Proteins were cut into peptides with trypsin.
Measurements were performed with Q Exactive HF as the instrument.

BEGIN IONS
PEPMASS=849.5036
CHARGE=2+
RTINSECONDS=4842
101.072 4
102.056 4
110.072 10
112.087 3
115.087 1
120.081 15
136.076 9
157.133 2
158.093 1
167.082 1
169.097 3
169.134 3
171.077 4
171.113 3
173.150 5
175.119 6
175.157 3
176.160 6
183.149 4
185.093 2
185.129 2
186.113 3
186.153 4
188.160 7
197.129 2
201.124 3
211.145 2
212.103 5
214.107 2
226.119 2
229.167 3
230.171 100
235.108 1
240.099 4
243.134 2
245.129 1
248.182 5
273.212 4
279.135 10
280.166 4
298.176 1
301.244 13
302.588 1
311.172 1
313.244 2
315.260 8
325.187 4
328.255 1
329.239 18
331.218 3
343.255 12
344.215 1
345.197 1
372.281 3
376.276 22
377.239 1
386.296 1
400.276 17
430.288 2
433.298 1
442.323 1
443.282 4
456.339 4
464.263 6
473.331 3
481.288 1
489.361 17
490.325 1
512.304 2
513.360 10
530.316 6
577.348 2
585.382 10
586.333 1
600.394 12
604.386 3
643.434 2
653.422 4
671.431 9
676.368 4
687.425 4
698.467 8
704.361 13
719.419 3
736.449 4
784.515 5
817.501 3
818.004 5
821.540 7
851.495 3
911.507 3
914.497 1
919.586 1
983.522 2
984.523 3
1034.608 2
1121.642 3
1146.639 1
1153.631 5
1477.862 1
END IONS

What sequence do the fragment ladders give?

Precursor (2+) at m/z 849.5036: neutral mass 1696.993 Da.

Reading from the C-terminal end, the y series starts at water plus a proton (19.018):
y1 376.276: +357.258 = K(+229.16)
y2 489.361: +113.085 = L/I
y3 604.386: +115.025 = D
Intact peptide (MH+) less the final y ion: 1093.61 = residues not identified by this step

b ladder from the N-terminus, baseline proton = 1.007:
b1 329.239: +328.232 = V with the terminal +229.16
b2 400.276: +71.037 = A
b3 513.360: +113.084 = L/I
b4 600.394: +87.034 = S
b5 671.431: +71.037 = A
b6 784.515: +113.084 = L/I

Between the cleavages of b 784.515 and y 604.386, by the precursor mass: 310.11 = possibly M(+15.99) + Y

That gives (+229.16)-VALSAL[310.11]DLK(+229.16); these steps do not settle the rest. Any L could be I.

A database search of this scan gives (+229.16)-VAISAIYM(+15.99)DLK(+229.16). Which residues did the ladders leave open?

The gap of 310.11 is YM(+15.99), calculated 310.099.
Total: 1696.984 Da calculated, 1696.993 Da from the precursor.

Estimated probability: 99%
Peak assignments: tag ion 230.171 | y1+ 376.276 | b1+ 329.239 | y2+ 489.361 | b2+ 400.276 | a1+ 301.244 | b4+ 600.394 | b3+ 513.360 | Imm-Y 136.076 | b5+ 671.431 | b6+ 784.515 | p-CH4SO++ 13C 818.004 | b5-H2O+ 653.422 | y4-CH4SO+ 687.425 | a2+ 372.281 | y8-CH4SO+ 1121.642 | p-CH4SO++ 817.501 | y3+ 604.386 | y7-CH4SO+ 1034.608 | a5+ 643.434